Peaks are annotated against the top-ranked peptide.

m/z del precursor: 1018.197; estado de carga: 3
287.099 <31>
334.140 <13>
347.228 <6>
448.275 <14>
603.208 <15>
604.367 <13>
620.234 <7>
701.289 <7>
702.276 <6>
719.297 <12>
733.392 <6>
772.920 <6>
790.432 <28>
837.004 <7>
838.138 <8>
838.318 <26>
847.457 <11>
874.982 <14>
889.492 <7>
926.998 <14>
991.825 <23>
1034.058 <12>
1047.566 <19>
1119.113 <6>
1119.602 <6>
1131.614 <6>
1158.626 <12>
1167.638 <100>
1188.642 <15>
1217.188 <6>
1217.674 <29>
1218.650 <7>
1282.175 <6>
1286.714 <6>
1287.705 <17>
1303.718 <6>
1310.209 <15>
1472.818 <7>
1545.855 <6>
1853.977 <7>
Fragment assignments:
347.228: y3 +SLK
448.275: y4 +T
604.367: y6 +GV
790.432: y7 +E[Carbamidomethyl]
847.457: y8 +G
1217.674: y12
1472.818: y15 +VGV
926.998: y19(2+)
1034.058: y21(2+) +TL
1119.113: y23(2+) +GI
1167.638: y24(2+) +P
1217.188: y25(2+) +V
1310.209: y27(2+) +GE
287.099: b3 +NGD
620.234: b6 +FGE
719.297: b7 +V
889.492: y18-18(2+)
1158.626: y24-18(2+)
603.208: b6-17
701.289: b7-18
702.276: b7-17
334.140: internal-FGE
Matches:
1. NGDFGEVPGITLGHEGVGVVTAVGE[Carbamidomethyl]GVTSLK (prob. 20%)
2. NGDFGEVPGITLGH[Carbamidomethyl]EGVGVVTAVGEGVTSLK (prob. 10%)
Precursor neutral mass: 3051.569 Da

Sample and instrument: Proteins were cut into peptides with trypsin. Precursors were fragmented using HCD; instrument: Q Exactive HF.